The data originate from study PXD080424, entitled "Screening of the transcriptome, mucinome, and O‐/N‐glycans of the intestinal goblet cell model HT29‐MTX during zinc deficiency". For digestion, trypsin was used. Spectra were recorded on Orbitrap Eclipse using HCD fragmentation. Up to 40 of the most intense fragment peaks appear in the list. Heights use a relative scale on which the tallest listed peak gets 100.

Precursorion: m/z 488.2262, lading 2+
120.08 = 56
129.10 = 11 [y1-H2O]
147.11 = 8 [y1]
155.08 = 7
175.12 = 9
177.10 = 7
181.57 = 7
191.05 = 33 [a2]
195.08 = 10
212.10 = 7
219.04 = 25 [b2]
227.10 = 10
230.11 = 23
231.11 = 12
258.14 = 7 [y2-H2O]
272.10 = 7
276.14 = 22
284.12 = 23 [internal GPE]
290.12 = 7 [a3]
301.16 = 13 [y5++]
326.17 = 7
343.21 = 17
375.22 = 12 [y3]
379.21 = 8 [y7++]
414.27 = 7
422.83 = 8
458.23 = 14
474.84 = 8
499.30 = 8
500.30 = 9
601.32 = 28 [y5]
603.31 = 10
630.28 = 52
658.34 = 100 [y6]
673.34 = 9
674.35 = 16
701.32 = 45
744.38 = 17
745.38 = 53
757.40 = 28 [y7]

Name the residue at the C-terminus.
Lysine (K)

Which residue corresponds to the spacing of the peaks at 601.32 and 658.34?
The interval measures 57.02 and matches glycine (G), residue mass 57.02.

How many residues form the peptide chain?
It has 9 residues.

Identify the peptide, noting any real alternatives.
DCVGPEVEK, 99%

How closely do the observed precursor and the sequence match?
Error -0.1 ppm vs. calculated m/z 488.2262.